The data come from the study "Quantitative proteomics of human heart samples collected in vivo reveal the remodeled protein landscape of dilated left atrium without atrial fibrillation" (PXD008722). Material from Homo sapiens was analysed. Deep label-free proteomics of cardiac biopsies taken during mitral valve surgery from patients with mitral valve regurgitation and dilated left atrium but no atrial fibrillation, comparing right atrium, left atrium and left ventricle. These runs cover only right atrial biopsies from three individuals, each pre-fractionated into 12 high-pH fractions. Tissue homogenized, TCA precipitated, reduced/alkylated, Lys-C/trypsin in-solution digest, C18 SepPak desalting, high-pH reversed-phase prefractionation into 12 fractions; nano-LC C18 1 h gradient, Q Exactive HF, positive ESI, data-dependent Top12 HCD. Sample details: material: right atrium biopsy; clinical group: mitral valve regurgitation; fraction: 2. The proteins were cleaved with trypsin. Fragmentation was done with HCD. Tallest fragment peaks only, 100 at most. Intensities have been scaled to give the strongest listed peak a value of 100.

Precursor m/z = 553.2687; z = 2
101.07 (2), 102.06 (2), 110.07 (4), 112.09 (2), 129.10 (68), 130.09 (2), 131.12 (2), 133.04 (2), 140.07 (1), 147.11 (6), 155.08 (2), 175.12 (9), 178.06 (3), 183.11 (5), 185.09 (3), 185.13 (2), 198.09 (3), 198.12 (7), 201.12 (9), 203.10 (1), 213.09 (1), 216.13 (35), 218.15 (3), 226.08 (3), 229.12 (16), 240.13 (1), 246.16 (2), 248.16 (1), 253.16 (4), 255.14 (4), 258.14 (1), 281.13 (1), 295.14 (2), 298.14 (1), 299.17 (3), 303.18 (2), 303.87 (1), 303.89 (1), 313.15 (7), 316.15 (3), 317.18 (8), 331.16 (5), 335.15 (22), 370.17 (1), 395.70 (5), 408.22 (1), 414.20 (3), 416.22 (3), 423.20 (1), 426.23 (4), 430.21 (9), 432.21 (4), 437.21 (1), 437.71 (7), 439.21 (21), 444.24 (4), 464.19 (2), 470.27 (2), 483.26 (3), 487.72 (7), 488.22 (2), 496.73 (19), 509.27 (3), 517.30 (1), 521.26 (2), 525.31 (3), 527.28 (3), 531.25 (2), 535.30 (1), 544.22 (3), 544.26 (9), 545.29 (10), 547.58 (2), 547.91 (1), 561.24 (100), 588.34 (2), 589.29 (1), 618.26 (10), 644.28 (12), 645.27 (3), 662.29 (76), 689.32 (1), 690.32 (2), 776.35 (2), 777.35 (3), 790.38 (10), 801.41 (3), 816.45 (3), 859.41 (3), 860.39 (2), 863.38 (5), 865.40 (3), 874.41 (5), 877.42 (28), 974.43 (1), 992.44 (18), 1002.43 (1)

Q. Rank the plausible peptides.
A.
  IDSKTPEC(cam)R	99%

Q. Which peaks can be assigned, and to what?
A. 102.06 E immonium, 112.09 R-NH3 immonium, 133.04 C(cam) immonium, 175.12 y1, 198.12 SK-H2O internal, 201.12 a2, 216.13 SK internal, 229.12 b2, 281.13 y4++, 298.14 b3-H2O, 299.17 SKT-H2O internal, 313.15 DSK-H2O internal, 316.15 b3, 317.18 SKT internal, 331.16 DSK internal, 335.15 y2, 395.70 y6++, 426.23 b4-H2O, 430.21 y7-H2O++, 432.21 DSKT internal, 439.21 y7++, 444.24 b4, 464.19 y3, 487.72 y8-H2O++, 488.22 y8-NH3++, 496.73 y8++, 527.28 b5-H2O, 544.22 y4-NH3, 544.26 p-H2O++, 545.29 b5, 561.24 y4, 644.28 y5-H2O, 662.29 y5, 790.38 y6, 859.41 y7-H2O, 860.39 y7-NH3, 877.42 y7, 974.43 y8-H2O, 992.44 y8

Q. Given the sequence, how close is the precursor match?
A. Error in ppm: -0.5 (calculated m/z 553.2690).

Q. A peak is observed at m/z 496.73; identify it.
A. The ion y8++ accounts for m/z 496.73: the last 8 residues (DSKTPECR), charge 2+.

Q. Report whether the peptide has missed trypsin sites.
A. Yes: after K4 (1 in all).